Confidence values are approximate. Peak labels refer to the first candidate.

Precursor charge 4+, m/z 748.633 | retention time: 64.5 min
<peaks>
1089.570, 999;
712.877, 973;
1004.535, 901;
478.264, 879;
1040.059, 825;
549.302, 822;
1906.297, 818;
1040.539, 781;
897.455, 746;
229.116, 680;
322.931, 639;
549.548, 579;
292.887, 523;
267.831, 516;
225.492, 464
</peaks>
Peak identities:
- y4, 478.264
- y5 +A, 549.302
- y16^2, 897.455
- y18^2 +TI, 1004.535
- y19^2 +A, 1040.059
- y20^2 +V, 1089.570
- b2 +DI, 229.116
Matches:
1. DIDNEQVVATIEQLISSHEAHIAPYAK, probability 90%
PTMs: none
Elemental formula: C131H207N35O45
Intensity explained: 53%
Protein's organism: Toxoplasma gondii
Residues whose order the peaks leave open: D1-I2, D3-V7, T10-I11, E12-I22, P24-K27

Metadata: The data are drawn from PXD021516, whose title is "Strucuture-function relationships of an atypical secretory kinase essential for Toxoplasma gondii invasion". The analysed material came from Toxoplasma gondii GT1. Enzyme: trypsin. The spectra were recorded on Q Exactive Plus.